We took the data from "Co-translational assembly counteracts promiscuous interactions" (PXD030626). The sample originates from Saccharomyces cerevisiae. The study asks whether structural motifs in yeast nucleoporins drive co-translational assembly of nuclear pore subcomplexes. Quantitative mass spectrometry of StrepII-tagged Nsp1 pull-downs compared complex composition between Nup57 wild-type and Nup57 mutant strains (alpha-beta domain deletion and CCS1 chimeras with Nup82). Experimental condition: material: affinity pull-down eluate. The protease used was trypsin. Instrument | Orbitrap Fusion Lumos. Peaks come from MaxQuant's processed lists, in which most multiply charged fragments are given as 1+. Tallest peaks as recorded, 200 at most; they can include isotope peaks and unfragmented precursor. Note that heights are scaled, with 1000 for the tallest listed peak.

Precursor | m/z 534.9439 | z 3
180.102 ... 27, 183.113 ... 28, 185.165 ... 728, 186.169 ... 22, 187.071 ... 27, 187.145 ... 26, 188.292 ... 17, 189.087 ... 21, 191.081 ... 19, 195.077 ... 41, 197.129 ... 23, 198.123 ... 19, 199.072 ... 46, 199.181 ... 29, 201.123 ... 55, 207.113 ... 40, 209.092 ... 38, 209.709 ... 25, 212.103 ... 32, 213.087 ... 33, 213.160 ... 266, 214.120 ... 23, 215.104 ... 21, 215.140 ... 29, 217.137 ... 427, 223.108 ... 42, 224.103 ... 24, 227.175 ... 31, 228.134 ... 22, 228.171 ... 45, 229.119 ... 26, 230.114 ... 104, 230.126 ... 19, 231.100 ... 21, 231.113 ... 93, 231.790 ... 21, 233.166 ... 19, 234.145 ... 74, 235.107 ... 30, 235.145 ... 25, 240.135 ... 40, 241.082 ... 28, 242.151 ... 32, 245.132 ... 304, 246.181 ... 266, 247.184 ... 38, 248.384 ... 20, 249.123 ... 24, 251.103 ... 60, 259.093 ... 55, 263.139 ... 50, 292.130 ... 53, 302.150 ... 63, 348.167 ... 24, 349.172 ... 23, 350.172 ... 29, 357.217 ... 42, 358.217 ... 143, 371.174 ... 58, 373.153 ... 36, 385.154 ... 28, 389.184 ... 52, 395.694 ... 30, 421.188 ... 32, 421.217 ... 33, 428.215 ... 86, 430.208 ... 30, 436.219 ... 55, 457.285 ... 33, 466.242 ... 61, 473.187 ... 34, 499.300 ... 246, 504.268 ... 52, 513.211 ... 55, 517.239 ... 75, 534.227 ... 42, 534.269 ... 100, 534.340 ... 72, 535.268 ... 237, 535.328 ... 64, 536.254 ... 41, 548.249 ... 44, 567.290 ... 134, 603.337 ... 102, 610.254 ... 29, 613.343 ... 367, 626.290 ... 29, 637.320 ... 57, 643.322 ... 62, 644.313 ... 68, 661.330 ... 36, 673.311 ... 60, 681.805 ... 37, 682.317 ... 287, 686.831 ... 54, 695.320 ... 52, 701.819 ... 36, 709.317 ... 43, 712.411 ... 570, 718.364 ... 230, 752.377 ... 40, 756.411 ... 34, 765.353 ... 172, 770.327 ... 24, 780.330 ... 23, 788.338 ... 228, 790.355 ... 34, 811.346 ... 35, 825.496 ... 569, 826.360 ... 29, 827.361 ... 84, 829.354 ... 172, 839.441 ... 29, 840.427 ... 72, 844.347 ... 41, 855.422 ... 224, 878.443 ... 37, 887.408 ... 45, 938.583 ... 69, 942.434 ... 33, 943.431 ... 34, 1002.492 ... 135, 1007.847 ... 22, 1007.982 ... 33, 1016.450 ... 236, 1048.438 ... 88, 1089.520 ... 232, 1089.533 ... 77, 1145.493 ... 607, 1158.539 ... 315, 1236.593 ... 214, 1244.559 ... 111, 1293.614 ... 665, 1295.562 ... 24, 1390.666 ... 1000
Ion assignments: y2 = 246.181, y4 = 504.268, y5 = 603.337, y6 = 718.364, y7 = 855.422, y7++ = 428.215, y8 = 1002.492, y9 = 1089.520, y10 = 1236.593, y11 = 1293.614, y12 = 1390.666, y13++ = 752.377, b2 = 213.160, y2-H2O = 228.171, y3-H2O = 357.217, y12-H2O++ = 686.831, a2 = 185.165, GFS internal = 292.130, PGF internal = 302.150, PGFS internal = 389.184, DVEE internal = 473.187, PGFSF internal = 536.254, PGFSFH internal = 673.311, a2 iso1 = 186.169, y2 iso1 = 247.184
Best candidate: VLPGFSFHDVEEVK (very strong)
Modified residues: none
Precursor mass error: +0.6 ppm
Explained intensity: 35%
Bonds covered: 11 of 13
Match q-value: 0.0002
From protein: Prolyl 3,4-dihydroxylase TPA1 (TPA1, P40032)
Residues: 220-233
Protein's organism: Saccharomyces cerevisiae